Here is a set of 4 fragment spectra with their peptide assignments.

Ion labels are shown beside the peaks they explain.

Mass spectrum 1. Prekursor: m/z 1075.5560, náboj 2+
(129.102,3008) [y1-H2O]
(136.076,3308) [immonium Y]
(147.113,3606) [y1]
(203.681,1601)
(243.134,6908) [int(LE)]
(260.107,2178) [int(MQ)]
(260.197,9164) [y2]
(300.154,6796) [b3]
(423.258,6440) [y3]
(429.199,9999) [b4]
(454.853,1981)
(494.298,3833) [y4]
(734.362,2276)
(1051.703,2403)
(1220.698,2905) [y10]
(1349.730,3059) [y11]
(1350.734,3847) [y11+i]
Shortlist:
- ADLEMQIENLKEELAYLK (high, 90%)

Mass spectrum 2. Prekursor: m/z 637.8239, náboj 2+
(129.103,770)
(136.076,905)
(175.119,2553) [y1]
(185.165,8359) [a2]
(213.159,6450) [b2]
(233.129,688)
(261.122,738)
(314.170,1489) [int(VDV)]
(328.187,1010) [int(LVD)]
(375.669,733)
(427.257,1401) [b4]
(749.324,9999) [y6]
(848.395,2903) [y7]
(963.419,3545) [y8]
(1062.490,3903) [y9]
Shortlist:
- VLVDVPC[Carbamidomethyl]TTDR (very high, 99%)

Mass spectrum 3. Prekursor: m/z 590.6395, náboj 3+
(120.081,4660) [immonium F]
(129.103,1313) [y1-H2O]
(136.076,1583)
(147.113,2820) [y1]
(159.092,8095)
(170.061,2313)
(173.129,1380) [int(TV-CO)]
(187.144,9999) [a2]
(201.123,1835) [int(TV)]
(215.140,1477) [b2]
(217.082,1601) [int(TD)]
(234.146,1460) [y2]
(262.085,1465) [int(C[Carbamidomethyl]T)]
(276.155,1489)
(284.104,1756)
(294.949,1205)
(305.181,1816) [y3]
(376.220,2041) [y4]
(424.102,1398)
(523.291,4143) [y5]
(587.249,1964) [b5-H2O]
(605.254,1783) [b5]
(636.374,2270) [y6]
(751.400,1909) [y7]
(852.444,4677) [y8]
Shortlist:
- TLC[Carbamidomethyl]TELTVTDIFAASK (very high, 99%)

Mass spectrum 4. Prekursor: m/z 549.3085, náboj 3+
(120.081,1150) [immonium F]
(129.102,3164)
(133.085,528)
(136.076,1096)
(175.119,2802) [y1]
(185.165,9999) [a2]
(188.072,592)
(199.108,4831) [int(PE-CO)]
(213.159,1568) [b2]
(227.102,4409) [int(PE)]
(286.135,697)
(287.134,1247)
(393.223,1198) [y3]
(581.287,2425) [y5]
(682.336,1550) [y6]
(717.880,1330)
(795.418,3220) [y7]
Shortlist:
- VIPELNGKLTGMAFR (high, 90%)

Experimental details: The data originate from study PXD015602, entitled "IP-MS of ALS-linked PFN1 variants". Material from Homo sapiens was analysed. The digestion used trypsin. Instrument = Q Exactive; fragmentation = HCD.